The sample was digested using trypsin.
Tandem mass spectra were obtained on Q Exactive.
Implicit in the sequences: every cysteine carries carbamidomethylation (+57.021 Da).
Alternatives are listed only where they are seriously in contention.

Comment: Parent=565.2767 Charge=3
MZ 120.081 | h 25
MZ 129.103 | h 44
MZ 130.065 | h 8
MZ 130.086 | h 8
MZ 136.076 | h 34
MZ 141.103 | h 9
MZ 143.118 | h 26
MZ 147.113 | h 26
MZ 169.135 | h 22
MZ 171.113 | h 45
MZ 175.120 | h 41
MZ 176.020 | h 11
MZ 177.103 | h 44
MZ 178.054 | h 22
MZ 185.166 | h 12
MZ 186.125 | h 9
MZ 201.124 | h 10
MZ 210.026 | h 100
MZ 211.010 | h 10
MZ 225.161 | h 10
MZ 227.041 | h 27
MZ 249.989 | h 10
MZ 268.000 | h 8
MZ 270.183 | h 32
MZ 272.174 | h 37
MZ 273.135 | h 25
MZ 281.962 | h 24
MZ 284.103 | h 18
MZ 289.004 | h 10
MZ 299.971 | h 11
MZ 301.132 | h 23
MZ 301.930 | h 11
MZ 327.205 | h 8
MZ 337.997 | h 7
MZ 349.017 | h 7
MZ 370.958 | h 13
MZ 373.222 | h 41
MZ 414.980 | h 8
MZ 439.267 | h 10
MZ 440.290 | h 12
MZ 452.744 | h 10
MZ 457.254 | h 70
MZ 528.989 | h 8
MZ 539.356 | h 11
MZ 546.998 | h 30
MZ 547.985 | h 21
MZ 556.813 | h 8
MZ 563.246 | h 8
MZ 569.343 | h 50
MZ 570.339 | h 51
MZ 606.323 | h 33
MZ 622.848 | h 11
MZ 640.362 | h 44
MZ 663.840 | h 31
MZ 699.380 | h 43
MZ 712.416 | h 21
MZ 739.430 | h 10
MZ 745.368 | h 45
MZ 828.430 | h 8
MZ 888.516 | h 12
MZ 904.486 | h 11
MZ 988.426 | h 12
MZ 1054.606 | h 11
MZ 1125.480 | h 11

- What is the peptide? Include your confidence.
  GFYDYRGEHPVPTR (prob. 99%)

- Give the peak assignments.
  y1: 175.120
y3: 373.222
y5: 569.343
y10^2: 606.323
y11^2: 663.840
y12^2: 745.368
b8: 988.426
b9: 1125.480
b9^2: 563.246
a2: 177.103
imm F: 120.081
imm Y: 136.076

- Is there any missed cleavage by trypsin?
  Count: 1. Location: after R6.

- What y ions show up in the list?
  y1, y3, y5, y10, y11 and y12.